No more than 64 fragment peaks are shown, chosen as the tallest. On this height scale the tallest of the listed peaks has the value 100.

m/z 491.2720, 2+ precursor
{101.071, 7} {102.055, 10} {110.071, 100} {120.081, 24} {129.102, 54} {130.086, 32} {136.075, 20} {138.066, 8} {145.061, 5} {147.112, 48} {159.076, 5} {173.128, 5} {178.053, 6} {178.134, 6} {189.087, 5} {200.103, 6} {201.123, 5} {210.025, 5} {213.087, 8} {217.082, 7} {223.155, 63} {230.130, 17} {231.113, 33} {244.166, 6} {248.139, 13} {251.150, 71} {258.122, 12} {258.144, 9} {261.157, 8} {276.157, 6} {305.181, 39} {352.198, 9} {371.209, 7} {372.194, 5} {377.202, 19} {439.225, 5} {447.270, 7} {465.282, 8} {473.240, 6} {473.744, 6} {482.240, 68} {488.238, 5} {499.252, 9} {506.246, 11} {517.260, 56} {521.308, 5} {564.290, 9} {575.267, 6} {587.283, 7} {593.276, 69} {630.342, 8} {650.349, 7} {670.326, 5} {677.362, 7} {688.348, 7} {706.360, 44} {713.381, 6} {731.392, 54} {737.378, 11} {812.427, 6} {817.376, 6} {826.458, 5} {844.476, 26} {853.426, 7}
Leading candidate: HLTLPDASK
Confidence: tentative
Other candidates: HLTLDPASK, doubtful
These differ by one swap of neighbours.
Precursor neutral mass: 980.529 Da
What each peak is (first sequence):
| m/z | ion |
|---|---|
| 110.07 | imm(H) |
| 251.15 | b2 |
| 223.16 | a2 |
| 517.26 | y5 |
| 731.39 | y7 |
| 129.10 | y1-H2O |
| 147.11 | y1 |
| 305.18 | y3 |
| 130.09 | y1-NH3 |
| 844.48 | y8 |
| 499.25 | y5-H2O |
| 352.20 | b3 |
| 465.28 | b4 |
| 213.09 | internal PD |
| 630.34 | y6 |
| 677.36 | b6 |
| 447.27 | b4-H2O |
| 713.38 | y7-H2O |
| 826.46 | y8-H2O |
| 159.08 | internal AS |
Probable co-eluting peptide: QFLSETEK, charge 2, m/z 491.25; its peaks: y2 276.16, y3 377.20, y4 506.25, y5 593.28, y6 706.36, y7 853.43

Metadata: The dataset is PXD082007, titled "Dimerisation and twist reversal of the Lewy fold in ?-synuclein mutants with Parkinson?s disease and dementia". Source organism: Homo sapiens. Experimental condition: material: brain; extract: sarkosyl-insoluble fraction; method: label-free LC-MS/MS, Q Exactive Plus. Protein cleavage by trypsin. Peptide fragmentation: HCD.